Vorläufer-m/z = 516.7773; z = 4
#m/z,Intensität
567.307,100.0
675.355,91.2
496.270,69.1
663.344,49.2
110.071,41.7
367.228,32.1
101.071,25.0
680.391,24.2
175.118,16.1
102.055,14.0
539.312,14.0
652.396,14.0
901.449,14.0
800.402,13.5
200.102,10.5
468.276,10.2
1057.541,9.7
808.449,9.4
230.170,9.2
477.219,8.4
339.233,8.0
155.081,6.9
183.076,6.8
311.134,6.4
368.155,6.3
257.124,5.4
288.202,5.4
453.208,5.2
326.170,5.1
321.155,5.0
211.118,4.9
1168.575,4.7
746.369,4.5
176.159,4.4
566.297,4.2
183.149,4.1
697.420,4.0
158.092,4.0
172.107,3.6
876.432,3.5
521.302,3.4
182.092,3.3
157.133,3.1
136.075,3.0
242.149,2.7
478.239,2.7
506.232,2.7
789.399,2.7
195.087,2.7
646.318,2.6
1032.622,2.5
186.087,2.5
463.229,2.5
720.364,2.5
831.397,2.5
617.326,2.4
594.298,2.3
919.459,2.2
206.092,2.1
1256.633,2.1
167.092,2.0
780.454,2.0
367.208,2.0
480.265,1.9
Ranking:
* [+229.1629]-HEAIQAQGVTHPIDYR: very high
Modifications: a TMT 6/10/11-plex tag on the N-terminus
Elemental formula: C88[13C]4H143N26[15N]O27
Theoretical neutral mass: 2063.0751 Da
Mass error: +2.4 ppm
Matched intensity: 73%
Cleavages seen: 12 of 15
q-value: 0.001
Protein: Enoyl reductase (ER) domain-containing protein (NEMVEDRAFT_v1g86996, A7RMP3)
Explained peaks: 101.071 is imm Q; 102.055 is imm E; 110.071 is imm H; 136.075 is imm Y; 158.092 is y1-NH3; 172.107 is internal-QA-CO; 175.118 is y1; 186.087 is internal-QG; 200.102 is internal-QA; 230.170 is cleaved tag; 242.149 is internal-IQ; 257.124 is internal-AQG; 321.155 is y2-NH3; 326.170 is internal-PID; 339.233 is a1; 367.228 is b1; 453.208 is y3; 463.229 is internal-HPID; 468.276 is a2; 496.270 is b2; 539.312 is a3; 566.297 is y4; 567.307 is b3; 646.318 is y5-NH3; 652.396 is a4; 663.344 is y5; 680.391 is b4; 780.454 is a5; 800.402 is y6; 808.449 is b5; 901.449 is y7; 1057.541 is y9; 1168.575 is y10-NH3; 1256.633 is y11

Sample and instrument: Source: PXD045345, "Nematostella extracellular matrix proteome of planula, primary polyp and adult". The sample was obtained from Nematostella vectensis. The enzyme used for digestion was trypsin. The mass spectrometer used for acquisition was Q Exactive.